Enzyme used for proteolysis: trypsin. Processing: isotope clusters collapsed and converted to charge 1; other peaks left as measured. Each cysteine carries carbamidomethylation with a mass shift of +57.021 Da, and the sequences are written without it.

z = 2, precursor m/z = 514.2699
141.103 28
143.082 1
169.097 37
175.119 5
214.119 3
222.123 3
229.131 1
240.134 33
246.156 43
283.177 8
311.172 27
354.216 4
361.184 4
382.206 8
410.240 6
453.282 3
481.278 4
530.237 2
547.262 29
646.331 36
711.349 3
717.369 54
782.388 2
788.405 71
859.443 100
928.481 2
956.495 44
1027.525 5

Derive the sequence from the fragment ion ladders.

The neutral mass of the precursor (m/z 514.2699, 2+) is 1026.525 Da.

The y-ion series, read from the C-terminus, with a start of 19.018 (water plus a proton):
y1 175.119: +156.101 = R
y2 246.156: +71.037 = A
y3 361.184: +115.028 = D
y4 547.262: +186.078 = W
y5 646.331: +99.069 = V
y6 717.369: +71.038 = A
y7 788.405: +71.036 = A
y8 859.443: +71.038 = A
y9 956.495: +97.052 = P
From the end of the y ladder to the whole peptide (MH+): 71.04 = A

From the N-terminus, the b series, with one proton (1.007) as its origin:
b2 169.097: +168.090 = a gap that may be A + P (this step gives no order)
b3 240.134: +71.037 = A
b4 311.172: +71.038 = A
b5 382.206: +71.034 = A
b6 481.278: +99.072 = V
b8 782.388: +301.110 = a gap that may be D + W (this step gives no order)
Spacing between the final b ion and MH+ minus water: 227.13 = a gap that may be A + R, or L/I + N, or Q + V (this step gives no order)

This spectrum was matched to APAAAVWDAR, which has a computed mass of 1026.525 Da.

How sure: 99%
Assignments: [(175.119, "y1"), (246.156, "y2"), (361.184, "y3"), (547.262, "y4"), (646.331, "y5"), (717.369, "y6"), (788.405, "y7"), (859.443, "y8"), (956.495, "y9"), (169.097, "b2"), (240.134, "b3"), (311.172, "b4"), (382.206, "b5"), (481.278, "b6"), (782.388, "b8"), (229.131, "y2-NH3"), (530.237, "y4-NH3"), (222.123, "b3-H2O"), (141.103, "a2"), (283.177, "a4"), (354.216, "a5"), (453.282, "a6"), (143.082, "int. AA"), (214.119, "int. AAA"), (410.240, "int. PAAAV")]